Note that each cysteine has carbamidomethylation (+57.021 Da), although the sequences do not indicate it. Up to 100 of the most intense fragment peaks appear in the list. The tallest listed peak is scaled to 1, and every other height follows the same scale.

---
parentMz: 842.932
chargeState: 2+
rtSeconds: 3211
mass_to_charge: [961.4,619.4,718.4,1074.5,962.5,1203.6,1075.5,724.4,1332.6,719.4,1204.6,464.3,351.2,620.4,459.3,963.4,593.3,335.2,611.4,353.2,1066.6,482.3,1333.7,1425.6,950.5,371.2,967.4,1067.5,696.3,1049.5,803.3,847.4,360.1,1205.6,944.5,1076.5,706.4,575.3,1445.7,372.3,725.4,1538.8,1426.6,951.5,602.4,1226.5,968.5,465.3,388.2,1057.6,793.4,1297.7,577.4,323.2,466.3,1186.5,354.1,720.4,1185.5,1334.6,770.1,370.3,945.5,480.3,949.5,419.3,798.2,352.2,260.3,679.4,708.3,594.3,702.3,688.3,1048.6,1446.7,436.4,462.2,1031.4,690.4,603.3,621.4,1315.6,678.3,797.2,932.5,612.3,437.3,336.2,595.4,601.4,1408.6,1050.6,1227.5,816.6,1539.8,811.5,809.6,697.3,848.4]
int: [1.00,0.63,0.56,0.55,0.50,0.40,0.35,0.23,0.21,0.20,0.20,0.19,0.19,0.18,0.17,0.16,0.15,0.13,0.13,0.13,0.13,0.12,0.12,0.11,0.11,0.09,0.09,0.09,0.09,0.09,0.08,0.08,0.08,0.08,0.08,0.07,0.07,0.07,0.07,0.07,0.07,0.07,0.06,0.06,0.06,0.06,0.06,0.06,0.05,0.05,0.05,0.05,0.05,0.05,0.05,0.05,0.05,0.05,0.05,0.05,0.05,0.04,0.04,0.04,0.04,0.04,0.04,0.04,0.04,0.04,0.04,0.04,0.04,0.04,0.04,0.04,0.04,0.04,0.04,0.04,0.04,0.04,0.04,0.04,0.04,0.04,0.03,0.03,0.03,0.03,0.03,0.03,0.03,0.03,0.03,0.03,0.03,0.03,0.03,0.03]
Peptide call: [-17.0265]-QKLEELNEVCAQLK
ID confidence: high
Also possible: none in contention
Chemical formula: C72H121N19O25S | Share of listed intensity explained: 78% | Cleavages seen: 12 of 13 | Organism: Trypanosoma cruzi
Peak assignments: 260.3 = y2, 335.2 = b3-H2O, 353.2 = b3, 370.3 = y3-H2O, 371.2 = y3-NH3, 388.2 = y3, 459.3 = y4, 464.3 = b4-H2O, 482.3 = b4, 593.3 = b5-H2O, 611.4 = b5, 612.3 = b5 iso1, 619.4 = y5, 620.4 = y5 iso1, 696.3 = a6, 706.4 = b6-H2O, 718.4 = y6, 719.4 = y6 iso1, 724.4 = b6, 725.4 = b6 iso1, 847.4 = y7, 848.4 = y7 iso1, 944.5 = y8-NH3, 945.5 = y8-NH3 iso1, 949.5 = b8-H2O, 950.5 = b8-NH3, 951.5 = b8-NH3 iso1, 961.4 = y8, 962.5 = y8 iso1, 967.4 = b8, 968.5 = b8 iso1, 1048.6 = b9-H2O, 1049.5 = b9-NH3, 1050.6 = b9-NH3 iso1, 1057.6 = y9-NH3, 1066.6 = b9, 1067.5 = b9 iso1, 1074.5 = y9, 1075.5 = y9 iso1, 1186.5 = y10-NH3, 1203.6 = y10, 1204.6 = y10 iso1, 1226.5 = b10, 1227.5 = b10 iso1, 1297.7 = b11, 1315.6 = y11-NH3, 1332.6 = y11, 1333.7 = y11 iso1, 1408.6 = b12-NH3, 1425.6 = b12, 1426.6 = b12 iso1, 1445.7 = y12, 1446.7 = y12 iso1, 1538.8 = b13, 1539.8 = b13 iso1

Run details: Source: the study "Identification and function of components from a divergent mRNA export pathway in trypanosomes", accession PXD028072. In terms of species, the sample is from Trypanosoma cruzi Dm28c. Affinity-purified proteins were run into 4–12% NuPAGE gel, silver-stained, excised and digested in-gel with trypsin; peptides were analysed by nano LC-MS/MS on C18 with an Orbitrap (data-dependent CID). Conditions of this sample: strain: Dm28c; genotype: wild type. The proteins were cleaved with trypsin. The instrument used was LTQ Orbitrap XL ETD. Expect fragment mass errors of up to 0.5 m/z.